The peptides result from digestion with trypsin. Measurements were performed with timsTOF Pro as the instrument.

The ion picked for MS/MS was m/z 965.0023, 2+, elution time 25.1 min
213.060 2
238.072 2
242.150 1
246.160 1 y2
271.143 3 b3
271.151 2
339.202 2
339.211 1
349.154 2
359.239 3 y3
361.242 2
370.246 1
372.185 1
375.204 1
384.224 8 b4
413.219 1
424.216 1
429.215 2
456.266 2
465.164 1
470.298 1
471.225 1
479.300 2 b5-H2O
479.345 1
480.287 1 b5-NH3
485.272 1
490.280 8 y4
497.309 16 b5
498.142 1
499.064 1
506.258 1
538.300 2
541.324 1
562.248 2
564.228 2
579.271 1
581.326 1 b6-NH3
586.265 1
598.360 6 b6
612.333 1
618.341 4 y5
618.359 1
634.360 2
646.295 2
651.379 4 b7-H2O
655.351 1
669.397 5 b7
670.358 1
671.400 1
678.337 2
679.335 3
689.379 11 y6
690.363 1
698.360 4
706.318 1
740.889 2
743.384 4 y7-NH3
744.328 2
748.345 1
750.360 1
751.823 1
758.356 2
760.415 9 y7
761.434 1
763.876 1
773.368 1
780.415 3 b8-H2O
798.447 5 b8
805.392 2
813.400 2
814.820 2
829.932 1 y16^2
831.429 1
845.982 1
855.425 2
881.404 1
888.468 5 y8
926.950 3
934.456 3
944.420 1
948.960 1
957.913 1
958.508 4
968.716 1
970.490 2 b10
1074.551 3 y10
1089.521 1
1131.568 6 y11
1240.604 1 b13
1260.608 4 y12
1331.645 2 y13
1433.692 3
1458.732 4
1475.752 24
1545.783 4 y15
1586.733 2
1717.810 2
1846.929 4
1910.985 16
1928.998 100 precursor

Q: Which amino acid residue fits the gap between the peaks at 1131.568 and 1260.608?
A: The step is 129.040; glutamate (E) has residue mass 129.043 and matches it.

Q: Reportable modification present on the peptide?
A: No modification to report.

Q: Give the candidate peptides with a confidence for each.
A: QAAIITAEGDAQAAQMLAR (0.99)